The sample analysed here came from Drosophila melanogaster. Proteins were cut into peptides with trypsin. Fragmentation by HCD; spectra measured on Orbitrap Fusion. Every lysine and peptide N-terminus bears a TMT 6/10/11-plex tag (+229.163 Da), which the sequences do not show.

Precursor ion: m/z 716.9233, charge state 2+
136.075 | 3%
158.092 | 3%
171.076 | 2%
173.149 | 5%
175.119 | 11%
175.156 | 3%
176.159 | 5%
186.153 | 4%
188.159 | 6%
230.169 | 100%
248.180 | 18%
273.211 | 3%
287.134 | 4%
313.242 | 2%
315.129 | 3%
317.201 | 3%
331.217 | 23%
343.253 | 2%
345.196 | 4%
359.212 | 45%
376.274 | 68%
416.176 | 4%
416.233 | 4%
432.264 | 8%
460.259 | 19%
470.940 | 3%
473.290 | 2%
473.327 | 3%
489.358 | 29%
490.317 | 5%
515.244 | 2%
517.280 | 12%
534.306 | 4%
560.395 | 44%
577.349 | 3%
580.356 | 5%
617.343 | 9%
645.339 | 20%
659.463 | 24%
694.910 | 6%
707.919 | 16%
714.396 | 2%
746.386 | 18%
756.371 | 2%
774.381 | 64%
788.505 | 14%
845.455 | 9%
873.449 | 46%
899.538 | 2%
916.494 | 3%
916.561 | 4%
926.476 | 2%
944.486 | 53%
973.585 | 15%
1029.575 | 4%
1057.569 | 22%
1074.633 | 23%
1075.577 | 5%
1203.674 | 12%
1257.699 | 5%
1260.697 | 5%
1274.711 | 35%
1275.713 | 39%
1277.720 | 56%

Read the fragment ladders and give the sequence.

From precursor m/z 716.9233 and charge 2+, the neutral mass comes to 1431.832 Da.

Beginning at water plus a proton (19.018), read the y ions from the C-terminus:
y1 376.274: +357.256 = K(+229.16)
y2 489.358: +113.084 = L/I
y3 560.395: +71.037 = A
y4 659.463: +99.068 = V
y5 788.505: +129.042 = E
y6 916.561: +128.056 = Q
y7 973.585: +57.024 = G
y8 1074.633: +101.048 = T
Intact peptide (MH+) less the final y ion: 358.21 = E with the terminal +229.16

With a proton (1.007) as the starting point, the b ladder from the N-terminus reads:
b1 359.212: +358.205 = E with the terminal +229.16
b2 460.259: +101.047 = T
b3 517.280: +57.021 = G
b4 645.339: +128.059 = Q
b5 774.381: +129.042 = E
b6 873.449: +99.068 = V
b7 944.486: +71.037 = A
b8 1057.569: +113.083 = L/I
The whole peptide (MH+ - H2O) lies 357.26 above the last b ion, matching K(+229.16)

The peptide assignment is ETGQEVAIK, for which the calculated mass is 1431.834 Da. Note that the steps do not separate L from I.

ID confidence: very high, 99%
Annotation:
230.169	intact tag
376.274	y1
774.381	b5
944.486	b7
873.449	b6
359.212	b1
560.395	y3
489.358	y2
659.463	y4
1074.633	y8
331.217	a1
1057.569	b8
645.339	b4
460.259	b2
746.386	a5
707.919	p-18(2+)
973.585	y7
788.505	y5
517.280	b3
617.343	a4
845.455	a6
432.264	a2
1029.575	a8
916.561	y6
287.134	int(TGQ)
416.176	int(TGQE)
916.494	a7
315.129	int(GQE)
756.371	b5-18
899.538	y6-17
926.476	b7-18